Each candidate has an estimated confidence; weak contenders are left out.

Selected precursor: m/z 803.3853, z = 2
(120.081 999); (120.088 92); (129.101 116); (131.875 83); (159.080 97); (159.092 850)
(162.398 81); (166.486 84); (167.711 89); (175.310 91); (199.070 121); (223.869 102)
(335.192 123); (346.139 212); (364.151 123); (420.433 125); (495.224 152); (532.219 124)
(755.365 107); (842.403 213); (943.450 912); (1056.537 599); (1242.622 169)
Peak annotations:
mz,ion
335.192,y3+ +STK
495.224,y4+ +C[Carbamidomethyl]
755.365,y6+ +FL
842.403,y7+ +S
943.450,y8+ +T
1056.537,y9+ +I
1242.622,y10+ +W
364.151,b3+ +ESF
129.101,y1-H2O+
199.070,b2-H2O+
346.139,b3-H2O+
532.219,b4-H2O+
120.081,immonium F
159.092,immonium W
Sequences that fit:
1. ESFWITSFLC[Carbamidomethyl]STK: 0.99
Modified residues: carbamidomethylation on C10 | Calculated monoisotopic mass: 1604.7545 Da | Cleavages seen: 7 of 12 | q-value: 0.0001 | Species: Mus musculus | Measured neutral mass: 1604.756 Da

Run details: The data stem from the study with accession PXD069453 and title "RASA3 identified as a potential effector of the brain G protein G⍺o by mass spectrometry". Sample from Mus musculus. Sample details: material: whole brain lysate immunoprecipitate; treatment: anti-Gαo IP, GDP; dose: 100 µM nucleotide; extract: gel plug in-gel tryptic digest. The proteins had been digested by trypsin. MS instrument: Q Exactive Plus | fragmentation: HCD.